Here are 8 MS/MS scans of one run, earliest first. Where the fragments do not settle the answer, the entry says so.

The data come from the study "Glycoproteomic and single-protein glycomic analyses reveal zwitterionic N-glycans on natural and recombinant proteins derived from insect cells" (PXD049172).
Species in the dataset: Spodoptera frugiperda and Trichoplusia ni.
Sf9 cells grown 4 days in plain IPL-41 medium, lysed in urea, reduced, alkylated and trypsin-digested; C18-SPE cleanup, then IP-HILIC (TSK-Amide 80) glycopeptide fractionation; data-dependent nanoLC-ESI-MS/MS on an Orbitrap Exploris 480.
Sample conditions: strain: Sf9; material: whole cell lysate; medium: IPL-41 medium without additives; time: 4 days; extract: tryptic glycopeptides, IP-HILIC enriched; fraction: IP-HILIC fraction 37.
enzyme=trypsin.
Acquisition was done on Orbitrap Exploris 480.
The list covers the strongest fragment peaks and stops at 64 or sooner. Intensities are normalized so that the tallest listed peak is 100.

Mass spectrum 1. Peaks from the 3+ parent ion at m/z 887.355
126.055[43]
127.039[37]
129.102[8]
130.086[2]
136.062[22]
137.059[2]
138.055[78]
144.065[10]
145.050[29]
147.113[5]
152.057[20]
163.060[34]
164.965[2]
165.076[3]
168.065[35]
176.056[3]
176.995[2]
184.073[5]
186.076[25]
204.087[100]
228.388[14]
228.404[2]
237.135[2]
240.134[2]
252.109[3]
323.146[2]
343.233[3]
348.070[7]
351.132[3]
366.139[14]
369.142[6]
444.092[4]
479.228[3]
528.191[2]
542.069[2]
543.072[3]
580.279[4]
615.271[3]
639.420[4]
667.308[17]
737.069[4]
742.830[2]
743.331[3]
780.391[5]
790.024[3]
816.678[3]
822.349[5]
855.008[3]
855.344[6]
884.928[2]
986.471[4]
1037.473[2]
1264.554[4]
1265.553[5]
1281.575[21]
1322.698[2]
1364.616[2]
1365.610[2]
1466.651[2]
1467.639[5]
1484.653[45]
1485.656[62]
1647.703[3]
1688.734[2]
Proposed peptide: DTNGN[Glycan:HexNAc2Hex6]ISTSNMK
Chance of being right: 90%
Lower-ranked matches: nothing close
Formula: C101H170N18O62S
Share of listed intensity explained: 59%
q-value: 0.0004
Order taken from the database: D1-N5, S9-M11
Assignments:
126.055[43] "n/a"
127.039[37] "n/a"
129.102[8] "y1-H2O"
130.086[2] "y1-NH3"
136.062[22] "n/a"
137.059[2] "n/a"
138.055[78] "HexNAc fragment oxonium"
144.065[10] "HexNAc fragment oxonium"
145.050[29] "n/a"
147.113[5] "y1"
152.057[20] "n/a"
163.060[34] "n/a"
164.965[2] "n/a"
165.076[3] "n/a"
168.065[35] "HexNAc-2H2O oxonium"
176.056[3] "n/a"
176.995[2] "n/a"
184.073[5] "n/a"
186.076[25] "HexNAc-H2O oxonium"
204.087[100] "HexNAc oxonium"
228.388[14] "n/a"
228.404[2] "n/a"
237.135[2] "n/a"
240.134[2] "n/a"
252.109[3] "n/a"
323.146[2] "n/a"
343.233[3] "n/a"
348.070[7] "n/a"
351.132[3] "n/a"
366.139[14] "HexHexNAc oxonium"
369.142[6] "n/a"
444.092[4] "n/a"
479.228[3] "y4"
528.191[2] "Hex2HexNAc oxonium"
542.069[2] "n/a"
543.072[3] "n/a"
580.279[4] "y5"
615.271[3] "b6"
639.420[4] "n/a"
667.308[17] "y6"
737.069[4] "n/a"
742.830[2] "Y1^2"
743.331[3] "Y1^2+i"
780.391[5] "y7"
790.024[3] "n/a"
816.678[3] "n/a"
822.349[5] "n/a"
855.008[3] "n/a"
855.344[6] "n/a"
884.928[2] "n/a"
986.471[4] "n/a"
1037.473[2] "n/a"
1264.554[4] "n/a"
1265.553[5] "n/a"
1281.575[21] "Y0"
1322.698[2] "n/a"
1364.616[2] "n/a"
1365.610[2] "n/a"
1466.651[2] "n/a"
1467.639[5] "n/a"
1484.653[45] "Y1"
1485.656[62] "Y1+i"
1647.703[3] "n/a"
1688.734[2] "n/a"

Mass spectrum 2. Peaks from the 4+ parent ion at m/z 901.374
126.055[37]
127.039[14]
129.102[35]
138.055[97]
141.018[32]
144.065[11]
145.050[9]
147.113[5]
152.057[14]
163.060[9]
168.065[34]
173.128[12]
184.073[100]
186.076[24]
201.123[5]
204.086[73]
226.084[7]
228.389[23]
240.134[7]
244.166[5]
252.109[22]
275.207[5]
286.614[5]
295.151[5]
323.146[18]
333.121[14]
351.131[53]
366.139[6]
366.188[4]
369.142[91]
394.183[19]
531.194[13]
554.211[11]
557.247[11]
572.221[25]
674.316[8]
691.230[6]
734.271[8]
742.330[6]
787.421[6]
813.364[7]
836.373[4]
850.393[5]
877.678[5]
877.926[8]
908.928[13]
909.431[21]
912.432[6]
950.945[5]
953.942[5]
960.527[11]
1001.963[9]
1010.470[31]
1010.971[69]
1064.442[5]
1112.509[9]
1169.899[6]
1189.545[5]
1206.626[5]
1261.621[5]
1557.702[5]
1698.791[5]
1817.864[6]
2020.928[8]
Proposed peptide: GGHAAYGQAVNYHMVN[Glycan:HexNAc4Hex6]K selected as M+1
Chance of being right: 90%
Lower-ranked matches: nothing close
Formula: C147H229N29O73S
Share of listed intensity explained: 45%
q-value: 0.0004
Order taken from the database: G1-H3, G7-Q8, N11-Y12, H13-N16
Assignments:
126.055[37] "n/a"
127.039[14] "n/a"
129.102[35] "y1-H2O"
138.055[97] "HexNAc fragment oxonium"
141.018[32] "n/a"
144.065[11] "HexNAc fragment oxonium"
145.050[9] "n/a"
147.113[5] "y1"
152.057[14] "n/a"
163.060[9] "n/a"
168.065[34] "HexNAc-2H2O oxonium"
173.128[12] "n/a"
184.073[100] "n/a"
186.076[24] "HexNAc-H2O oxonium"
201.123[5] "n/a"
204.086[73] "HexNAc oxonium"
226.084[7] "n/a"
228.389[23] "n/a"
240.134[7] "n/a"
244.166[5] "n/a"
252.109[22] "b3"
275.207[5] "n/a"
286.614[5] "n/a"
295.151[5] "a4"
323.146[18] "b4"
333.121[14] "n/a"
351.131[53] "n/a"
366.139[6] "HexHexNAc oxonium"
366.188[4] "a5"
369.142[91] "n/a"
394.183[19] "b5"
531.194[13] "n/a"
554.211[11] "n/a"
557.247[11] "b6"
572.221[25] "n/a"
674.316[8] "n/a"
691.230[6] "n/a"
734.271[8] "n/a"
742.330[6] "b8"
787.421[6] "n/a"
813.364[7] "b9"
836.373[4] "n/a"
850.393[5] "n/a"
877.678[5] "n/a"
877.926[8] "n/a"
908.928[13] "Y0^2"
909.431[21] "Y0^2+i"
912.432[6] "b10"
950.945[5] "n/a"
953.942[5] "n/a"
960.527[11] "n/a"
1001.963[9] "n/a"
1010.470[31] "Y1^2"
1010.971[69] "Y1^2+i"
1064.442[5] "n/a"
1112.509[9] "n/a"
1169.899[6] "n/a"
1189.545[5] "b12"
1206.626[5] "n/a"
1261.621[5] "n/a"
1557.702[5] "n/a"
1698.791[5] "n/a"
1817.864[6] "n/a"
2020.928[8] "n/a"

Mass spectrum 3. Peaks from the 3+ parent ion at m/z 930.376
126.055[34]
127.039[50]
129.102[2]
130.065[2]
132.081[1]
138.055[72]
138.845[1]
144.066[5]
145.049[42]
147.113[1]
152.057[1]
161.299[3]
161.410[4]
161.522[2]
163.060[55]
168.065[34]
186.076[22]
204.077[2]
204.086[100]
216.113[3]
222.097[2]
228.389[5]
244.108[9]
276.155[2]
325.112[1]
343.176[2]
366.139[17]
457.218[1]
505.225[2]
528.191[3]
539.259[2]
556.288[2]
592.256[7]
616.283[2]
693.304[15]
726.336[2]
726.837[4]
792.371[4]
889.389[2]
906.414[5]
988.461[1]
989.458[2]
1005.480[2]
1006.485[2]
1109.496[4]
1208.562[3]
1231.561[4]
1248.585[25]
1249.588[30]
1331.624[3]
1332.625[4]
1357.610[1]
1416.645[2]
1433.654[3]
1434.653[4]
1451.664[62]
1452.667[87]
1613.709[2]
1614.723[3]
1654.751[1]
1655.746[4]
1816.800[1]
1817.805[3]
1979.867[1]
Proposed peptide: GWVN[Glycan:HexNAc2Hex7]VTSNDEK
Chance of being right: 90%
Lower-ranked matches: nothing close
Formula: C111H177N17O65
Share of listed intensity explained: 68%
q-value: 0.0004
Order taken from the database: G1-W2, N8-D9
Assignments:
126.055[34] "n/a"
127.039[50] "n/a"
129.102[2] "y1-H2O"
130.065[2] "n/a"
132.081[1] "n/a"
138.055[72] "HexNAc fragment oxonium"
138.845[1] "n/a"
144.066[5] "HexNAc fragment oxonium"
145.049[42] "n/a"
147.113[1] "y1"
152.057[1] "n/a"
161.299[3] "n/a"
161.410[4] "n/a"
161.522[2] "n/a"
163.060[55] "n/a"
168.065[34] "HexNAc-2H2O oxonium"
186.076[22] "HexNAc-H2O oxonium"
204.077[2] "n/a"
204.086[100] "HexNAc oxonium"
216.113[3] "a2"
222.097[2] "n/a"
228.389[5] "n/a"
244.108[9] "b2"
276.155[2] "y2"
325.112[1] "n/a"
343.176[2] "b3"
366.139[17] "HexHexNAc oxonium"
457.218[1] "b4"
505.225[2] "y4"
528.191[3] "Hex2HexNAc oxonium"
539.259[2] "b5-NH3"
556.288[2] "b5"
592.256[7] "y5"
616.283[2] "n/a"
693.304[15] "y6"
726.336[2] "Y1^2"
726.837[4] "Y1^2+i"
792.371[4] "y7"
889.389[2] "y8-NH3"
906.414[5] "y8"
988.461[1] "y9-NH3"
989.458[2] "y9-NH3+i"
1005.480[2] "y9"
1006.485[2] "y9+i"
1109.496[4] "n/a"
1208.562[3] "n/a"
1231.561[4] "n/a"
1248.585[25] "Y0"
1249.588[30] "Y0+i"
1331.624[3] "n/a"
1332.625[4] "n/a"
1357.610[1] "n/a"
1416.645[2] "n/a"
1433.654[3] "n/a"
1434.653[4] "n/a"
1451.664[62] "Y1"
1452.667[87] "Y1+i"
1613.709[2] "n/a"
1614.723[3] "n/a"
1654.751[1] "Y2"
1655.746[4] "n/a"
1816.800[1] "Y3"
1817.805[3] "n/a"
1979.867[1] "n/a"

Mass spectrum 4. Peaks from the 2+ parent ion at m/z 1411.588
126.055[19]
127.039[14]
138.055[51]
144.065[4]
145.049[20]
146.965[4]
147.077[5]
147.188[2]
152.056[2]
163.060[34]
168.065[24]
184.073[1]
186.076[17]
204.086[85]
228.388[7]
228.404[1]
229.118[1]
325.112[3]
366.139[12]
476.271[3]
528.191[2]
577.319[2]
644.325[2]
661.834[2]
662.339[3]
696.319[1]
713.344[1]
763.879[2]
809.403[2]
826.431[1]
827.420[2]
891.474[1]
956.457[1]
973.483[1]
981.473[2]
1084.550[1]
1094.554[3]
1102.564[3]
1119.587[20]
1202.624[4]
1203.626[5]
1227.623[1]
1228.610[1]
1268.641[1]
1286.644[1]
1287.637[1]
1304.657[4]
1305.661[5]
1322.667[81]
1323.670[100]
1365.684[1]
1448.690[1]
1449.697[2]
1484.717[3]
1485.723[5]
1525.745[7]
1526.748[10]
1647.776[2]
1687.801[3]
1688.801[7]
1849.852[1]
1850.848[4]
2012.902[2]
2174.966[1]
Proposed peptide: LDISN[Glycan:HexNAc2Hex8]TSIEK
Chance of being right: 90%
Lower-ranked matches: nothing close
Formula: C111H188N14O69
Share of listed intensity explained: 72%
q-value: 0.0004
Order taken from the database: L1-D2, I3-N5, S7-E9
Assignments:
126.055[19] "n/a"
127.039[14] "n/a"
138.055[51] "HexNAc fragment oxonium"
144.065[4] "HexNAc fragment oxonium"
145.049[20] "n/a"
146.965[4] "n/a"
147.077[5] "n/a"
147.188[2] "n/a"
152.056[2] "n/a"
163.060[34] "n/a"
168.065[24] "HexNAc-2H2O oxonium"
184.073[1] "n/a"
186.076[17] "HexNAc-H2O oxonium"
204.086[85] "HexNAc oxonium"
228.388[7] "n/a"
228.404[1] "n/a"
229.118[1] "b2"
325.112[3] "n/a"
366.139[12] "HexHexNAc oxonium"
476.271[3] "y4"
528.191[2] "Hex2HexNAc oxonium"
577.319[2] "y5"
644.325[2] "b6"
661.834[2] "Y1^2"
662.339[3] "Y1^2+i"
696.319[1] "n/a"
713.344[1] "b7-H2O"
763.879[2] "n/a"
809.403[2] "n/a"
826.431[1] "b8-H2O"
827.420[2] "b8-NH3"
891.474[1] "y8"
956.457[1] "b9-NH3"
973.483[1] "b9"
981.473[2] "n/a"
1084.550[1] "n/a"
1094.554[3] "n/a"
1102.564[3] "n/a"
1119.587[20] "Y0"
1202.624[4] "n/a"
1203.626[5] "n/a"
1227.623[1] "n/a"
1228.610[1] "n/a"
1268.641[1] "n/a"
1286.644[1] "n/a"
1287.637[1] "n/a"
1304.657[4] "n/a"
1305.661[5] "n/a"
1322.667[81] "Y1"
1323.670[100] "Y1+i"
1365.684[1] "n/a"
1448.690[1] "n/a"
1449.697[2] "n/a"
1484.717[3] "n/a"
1485.723[5] "n/a"
1525.745[7] "Y2"
1526.748[10] "Y2+i"
1647.776[2] "n/a"
1687.801[3] "Y3"
1688.801[7] "Y3+i"
1849.852[1] "Y4"
1850.848[4] "n/a"
2012.902[2] "n/a"
2174.966[1] "n/a"

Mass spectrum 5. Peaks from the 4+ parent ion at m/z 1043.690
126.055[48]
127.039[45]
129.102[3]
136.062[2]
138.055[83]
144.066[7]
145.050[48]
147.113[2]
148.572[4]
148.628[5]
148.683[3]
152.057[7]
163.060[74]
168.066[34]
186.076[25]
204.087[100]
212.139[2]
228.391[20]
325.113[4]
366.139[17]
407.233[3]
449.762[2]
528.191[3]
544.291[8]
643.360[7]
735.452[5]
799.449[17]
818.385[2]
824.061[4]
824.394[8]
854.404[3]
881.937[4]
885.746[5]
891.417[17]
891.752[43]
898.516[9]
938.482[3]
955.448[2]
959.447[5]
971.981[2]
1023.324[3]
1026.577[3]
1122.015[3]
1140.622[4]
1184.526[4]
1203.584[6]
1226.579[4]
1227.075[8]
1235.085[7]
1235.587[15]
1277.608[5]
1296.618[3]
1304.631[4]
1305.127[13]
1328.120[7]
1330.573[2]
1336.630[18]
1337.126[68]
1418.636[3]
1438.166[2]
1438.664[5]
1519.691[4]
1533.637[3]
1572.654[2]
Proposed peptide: LN[Glycan:HexNAc2Hex8]GTHQTGC[Carbamidomethyl]SSADNGAVGVVHM[Oxidation]IK
Chance of being right: 90%
Lower-ranked matches: nothing close
Formula: C164H271N35O86S2
Share of listed intensity explained: 50%
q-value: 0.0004
Order taken from the database: L1-D13, G15-A16, G18-V19, M22-I23
Assignments:
126.055[48] "n/a"
127.039[45] "n/a"
129.102[3] "y1-H2O"
136.062[2] "n/a"
138.055[83] "HexNAc fragment oxonium"
144.066[7] "HexNAc fragment oxonium"
145.050[48] "n/a"
147.113[2] "y1"
148.572[4] "n/a"
148.628[5] "n/a"
148.683[3] "n/a"
152.057[7] "n/a"
163.060[74] "n/a"
168.066[34] "HexNAc-2H2O oxonium"
186.076[25] "HexNAc-H2O oxonium"
204.087[100] "HexNAc oxonium"
212.139[2] "n/a"
228.391[20] "n/a"
325.113[4] "n/a"
366.139[17] "HexHexNAc oxonium"
407.233[3] "y3"
449.762[2] "y8^2"
528.191[3] "Hex2HexNAc oxonium"
544.291[8] "y4"
643.360[7] "y5"
735.452[5] "y7-CH4SO"
799.449[17] "y7"
818.385[2] "n/a"
824.061[4] "n/a"
824.394[8] "n/a"
854.404[3] "n/a"
881.937[4] "n/a"
885.746[5] "n/a"
891.417[17] "Y1^3"
891.752[43] "Y1^3+i"
898.516[9] "y8"
938.482[3] "n/a"
955.448[2] "n/a"
959.447[5] "n/a"
971.981[2] "n/a"
1023.324[3] "n/a"
1026.577[3] "y10"
1122.015[3] "n/a"
1140.622[4] "y11"
1184.526[4] "n/a"
1203.584[6] "n/a"
1226.579[4] "n/a"
1227.075[8] "n/a"
1235.085[7] "Y0^2"
1235.587[15] "Y0^2+i"
1277.608[5] "n/a"
1296.618[3] "n/a"
1304.631[4] "n/a"
1305.127[13] "n/a"
1328.120[7] "n/a"
1330.573[2] "n/a"
1336.630[18] "Y1^2"
1337.126[68] "n/a"
1418.636[3] "n/a"
1438.166[2] "Y2^2"
1438.664[5] "Y2^2+i"
1519.691[4] "n/a"
1533.637[3] "n/a"
1572.654[2] "n/a"

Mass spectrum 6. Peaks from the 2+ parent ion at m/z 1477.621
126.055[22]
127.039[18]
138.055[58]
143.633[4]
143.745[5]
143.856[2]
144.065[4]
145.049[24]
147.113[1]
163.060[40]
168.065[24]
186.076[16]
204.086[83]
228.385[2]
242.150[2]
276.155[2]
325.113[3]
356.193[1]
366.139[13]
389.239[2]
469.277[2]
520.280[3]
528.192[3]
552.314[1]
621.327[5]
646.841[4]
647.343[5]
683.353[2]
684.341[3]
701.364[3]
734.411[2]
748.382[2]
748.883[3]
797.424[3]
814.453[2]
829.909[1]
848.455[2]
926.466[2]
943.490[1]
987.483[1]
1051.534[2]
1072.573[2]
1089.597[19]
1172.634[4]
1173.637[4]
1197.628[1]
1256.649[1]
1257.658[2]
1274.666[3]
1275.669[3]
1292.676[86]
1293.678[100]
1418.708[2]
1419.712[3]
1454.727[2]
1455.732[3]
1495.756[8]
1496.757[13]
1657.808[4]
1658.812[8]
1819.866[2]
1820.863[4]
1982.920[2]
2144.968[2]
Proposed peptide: IQN[Glycan:HexNAc2Hex9]LTMIEK
Chance of being right: 90%
Lower-ranked matches: nothing close
Formula: C117H200N14O70S
Share of listed intensity explained: 75%
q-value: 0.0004
Order taken from the database: I1-Q2
Assignments:
126.055[22] "n/a"
127.039[18] "n/a"
138.055[58] "HexNAc fragment oxonium"
143.633[4] "n/a"
143.745[5] "n/a"
143.856[2] "n/a"
144.065[4] "HexNAc fragment oxonium"
145.049[24] "n/a"
147.113[1] "y1"
163.060[40] "n/a"
168.065[24] "HexNAc-2H2O oxonium"
186.076[16] "HexNAc-H2O oxonium"
204.086[83] "HexNAc oxonium"
228.385[2] "n/a"
242.150[2] "b2"
276.155[2] "y2"
325.113[3] "n/a"
356.193[1] "b3"
366.139[13] "HexHexNAc oxonium"
389.239[2] "y3"
469.277[2] "b4"
520.280[3] "y4"
528.192[3] "Hex2HexNAc oxonium"
552.314[1] "b5-H2O"
621.327[5] "y5"
646.841[4] "Y1^2"
647.343[5] "Y1^2+i"
683.353[2] "b6-H2O"
684.341[3] "b6-NH3"
701.364[3] "b6"
734.411[2] "y6"
748.382[2] "Y2^2"
748.883[3] "Y2^2+i"
797.424[3] "b7-NH3"
814.453[2] "b7"
829.909[1] "n/a"
848.455[2] "y7"
926.466[2] "b8-NH3"
943.490[1] "b8"
987.483[1] "n/a"
1051.534[2] "n/a"
1072.573[2] "n/a"
1089.597[19] "Y0"
1172.634[4] "n/a"
1173.637[4] "n/a"
1197.628[1] "n/a"
1256.649[1] "n/a"
1257.658[2] "n/a"
1274.666[3] "n/a"
1275.669[3] "n/a"
1292.676[86] "Y1"
1293.678[100] "Y1+i"
1418.708[2] "n/a"
1419.712[3] "n/a"
1454.727[2] "n/a"
1455.732[3] "n/a"
1495.756[8] "Y2"
1496.757[13] "Y2+i"
1657.808[4] "Y3"
1658.812[8] "Y3+i"
1819.866[2] "Y4"
1820.863[4] "n/a"
1982.920[2] "n/a"
2144.968[2] "n/a"

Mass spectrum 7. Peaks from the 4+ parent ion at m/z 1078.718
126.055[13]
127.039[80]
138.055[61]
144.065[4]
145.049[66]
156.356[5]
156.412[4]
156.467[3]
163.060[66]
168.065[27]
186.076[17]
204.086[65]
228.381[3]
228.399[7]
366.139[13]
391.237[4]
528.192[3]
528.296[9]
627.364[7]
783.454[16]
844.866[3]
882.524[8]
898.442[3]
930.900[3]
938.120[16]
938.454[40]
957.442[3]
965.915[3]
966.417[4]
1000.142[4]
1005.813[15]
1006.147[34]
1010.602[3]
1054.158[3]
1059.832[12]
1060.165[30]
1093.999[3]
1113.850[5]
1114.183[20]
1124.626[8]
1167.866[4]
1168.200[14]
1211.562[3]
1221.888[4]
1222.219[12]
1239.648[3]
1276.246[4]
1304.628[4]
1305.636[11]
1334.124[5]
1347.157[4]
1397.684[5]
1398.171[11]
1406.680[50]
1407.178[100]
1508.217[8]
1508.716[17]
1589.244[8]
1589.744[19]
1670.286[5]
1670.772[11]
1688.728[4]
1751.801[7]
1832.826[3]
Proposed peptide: RLN[Glycan:HexNAc2Hex8]GTHQTGC[Carbamidomethyl]SSADNGAVGVVHMIK
Chance of being right: 90%
Lower-ranked matches: nothing close
Formula: C170H283N39O86S2
Share of listed intensity explained: 63%
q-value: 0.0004
Order taken from the database: R1-A13, N15-A17, G19-V20, M23-K25
Assignments:
126.055[13] "n/a"
127.039[80] "n/a"
138.055[61] "HexNAc fragment oxonium"
144.065[4] "HexNAc fragment oxonium"
145.049[66] "n/a"
156.356[5] "n/a"
156.412[4] "n/a"
156.467[3] "n/a"
163.060[66] "n/a"
168.065[27] "HexNAc-2H2O oxonium"
186.076[17] "HexNAc-H2O oxonium"
204.086[65] "HexNAc oxonium"
228.381[3] "n/a"
228.399[7] "n/a"
366.139[13] "HexHexNAc oxonium"
391.237[4] "y3"
528.192[3] "Hex2HexNAc oxonium"
528.296[9] "y4"
627.364[7] "y5"
783.454[16] "y7"
844.866[3] "n/a"
882.524[8] "y8"
898.442[3] "n/a"
930.900[3] "n/a"
938.120[16] "Y1^3"
938.454[40] "Y1^3+i"
957.442[3] "y19-NH3^2"
965.915[3] "n/a"
966.417[4] "n/a"
1000.142[4] "n/a"
1005.813[15] "Y2^3"
1006.147[34] "Y2^3+i"
1010.602[3] "n/a"
1054.158[3] "n/a"
1059.832[12] "Y3^3"
1060.165[30] "Y3^3+i"
1093.999[3] "n/a"
1113.850[5] "Y4^3"
1114.183[20] "Y4^3+i"
1124.626[8] "y11"
1167.866[4] "Y5^3"
1168.200[14] "Y5^3+i"
1211.562[3] "n/a"
1221.888[4] "n/a"
1222.219[12] "n/a"
1239.648[3] "y12"
1276.246[4] "n/a"
1304.628[4] "n/a"
1305.636[11] "n/a"
1334.124[5] "n/a"
1347.157[4] "n/a"
1397.684[5] "n/a"
1398.171[11] "n/a"
1406.680[50] "Y1^2"
1407.178[100] "Y1^2+i"
1508.217[8] "Y2^2"
1508.716[17] "Y2^2+i"
1589.244[8] "Y3^2"
1589.744[19] "Y3^2+i"
1670.286[5] "n/a"
1670.772[11] "n/a"
1688.728[4] "n/a"
1751.801[7] "n/a"
1832.826[3] "n/a"

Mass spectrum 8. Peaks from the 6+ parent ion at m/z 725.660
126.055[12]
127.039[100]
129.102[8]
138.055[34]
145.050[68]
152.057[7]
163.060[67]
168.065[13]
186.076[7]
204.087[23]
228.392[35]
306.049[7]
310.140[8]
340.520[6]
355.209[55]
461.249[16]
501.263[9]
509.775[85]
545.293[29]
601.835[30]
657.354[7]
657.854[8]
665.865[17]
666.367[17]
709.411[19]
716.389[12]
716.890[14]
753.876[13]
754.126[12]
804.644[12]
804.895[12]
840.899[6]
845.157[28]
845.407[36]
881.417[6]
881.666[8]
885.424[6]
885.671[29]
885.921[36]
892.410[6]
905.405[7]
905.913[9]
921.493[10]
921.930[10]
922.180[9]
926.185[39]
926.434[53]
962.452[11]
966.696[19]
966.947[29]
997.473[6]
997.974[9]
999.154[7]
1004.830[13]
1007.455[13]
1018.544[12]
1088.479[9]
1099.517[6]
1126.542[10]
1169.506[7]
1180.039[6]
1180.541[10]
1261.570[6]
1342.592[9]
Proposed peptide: no confident match